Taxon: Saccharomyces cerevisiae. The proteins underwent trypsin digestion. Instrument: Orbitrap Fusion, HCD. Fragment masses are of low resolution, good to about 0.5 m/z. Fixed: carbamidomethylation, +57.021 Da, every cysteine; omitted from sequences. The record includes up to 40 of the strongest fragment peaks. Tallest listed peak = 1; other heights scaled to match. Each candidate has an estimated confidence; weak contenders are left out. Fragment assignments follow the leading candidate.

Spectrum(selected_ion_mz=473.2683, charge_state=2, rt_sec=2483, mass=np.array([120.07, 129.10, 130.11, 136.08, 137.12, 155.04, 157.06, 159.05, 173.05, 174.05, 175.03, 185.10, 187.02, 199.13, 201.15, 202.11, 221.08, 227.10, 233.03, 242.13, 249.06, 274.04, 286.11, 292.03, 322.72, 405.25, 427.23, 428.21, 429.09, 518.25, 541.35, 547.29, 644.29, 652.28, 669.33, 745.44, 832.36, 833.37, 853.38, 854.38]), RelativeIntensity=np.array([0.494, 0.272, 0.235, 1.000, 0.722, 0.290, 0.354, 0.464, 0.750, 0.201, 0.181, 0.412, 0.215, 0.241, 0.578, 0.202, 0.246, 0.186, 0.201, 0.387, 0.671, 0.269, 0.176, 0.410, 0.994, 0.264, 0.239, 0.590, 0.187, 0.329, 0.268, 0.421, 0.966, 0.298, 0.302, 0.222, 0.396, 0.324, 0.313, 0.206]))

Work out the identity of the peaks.
y1 +K(+8) 155.04; y2 +S 242.13; y3 +W 428.21; y4 +I 541.35; y5 +Q 669.33; y6 +Y 832.36; b3 +IYQ 405.25; b4 +I 518.25; y5-NH3 652.28; a2 249.06; immonium Y 136.08; immonium W 159.05; y3+i 429.09

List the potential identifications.
1) IYQIWSK(+8) [99%]

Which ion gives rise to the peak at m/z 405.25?
Ion b3 is the peak at m/z 405.25: the first 3 residues (IYQ), charge 1+.

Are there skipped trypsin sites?
Missed cleavages: none.

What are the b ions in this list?
b3 and b4.

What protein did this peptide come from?
PAN2-PAN3 deadenylation complex subunit PAN3 (PAN3, P36102), residues 342 to 348.